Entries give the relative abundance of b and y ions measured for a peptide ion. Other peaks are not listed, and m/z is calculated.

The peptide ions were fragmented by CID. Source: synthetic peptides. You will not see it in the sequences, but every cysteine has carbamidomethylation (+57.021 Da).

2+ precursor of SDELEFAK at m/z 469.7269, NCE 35
147.113 4 y1
203.066 47 b2
218.150 7 y2
304.176 1 y5^2
332.109 24 b3
365.218 27 y3
368.697 3 y6^2
426.211 3 y7^2
445.193 18 b4
494.261 50 y4
574.235 9 b5
607.345 53 y5
721.304 4 b6
736.388 100 y6
792.341 8 b7
851.415 5 y7

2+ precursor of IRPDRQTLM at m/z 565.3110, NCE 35
263.142 3 y2
270.192 28 b2
319.690 8 b5^2
364.190 2 y3
367.245 1 b3
382.192 1 y6^2
383.720 11 b6^2
430.718 8 y7^2
434.243 17 b7^2
482.272 88 b4
490.785 25 b8^2
492.249 2 y4
508.769 19 y8^2
638.373 7 b5
648.350 69 y5
763.377 4 y6
766.432 1 b6
860.429 100 y7
867.480 2 b7
980.564 1 b8
1016.531 1 y8

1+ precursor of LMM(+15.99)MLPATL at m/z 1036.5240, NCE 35
304.187 1 y3
392.167 9 b3
401.239 19 y4
514.324 17 y5
523.208 24 b4
636.292 100 b5
645.364 1 y6
733.345 6 b6
792.399 22 y7
804.382 34 b7
905.429 97 b8
923.440 2 y8

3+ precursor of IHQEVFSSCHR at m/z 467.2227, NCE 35
156.593 1 y2^2
175.119 7 y1
190.108 1 b3^2
236.608 3 y3^2
251.150 49 b2
254.629 1 b4^2
280.124 8 y4^2
304.164 4 b5^2
312.178 11 y2
323.640 16 y5^2
377.698 4 b6^2
379.209 8 b3
397.174 25 y6^2
421.214 7 b7^2
446.708 8 y7^2
464.730 1 b8^2
472.209 8 y3
508.251 13 b4
511.230 13 y8^2
544.745 1 b9^2
559.241 30 y4
575.259 100 y9^2
607.320 41 b5
613.275 5 b10^2
643.788 19 y10^2
646.273 49 y5
754.388 11 b6
793.341 16 y6
841.420 2 b7
892.409 4 y7
928.452 1 b8
1021.452 1 y8
1088.483 1 b9
1149.511 1 y9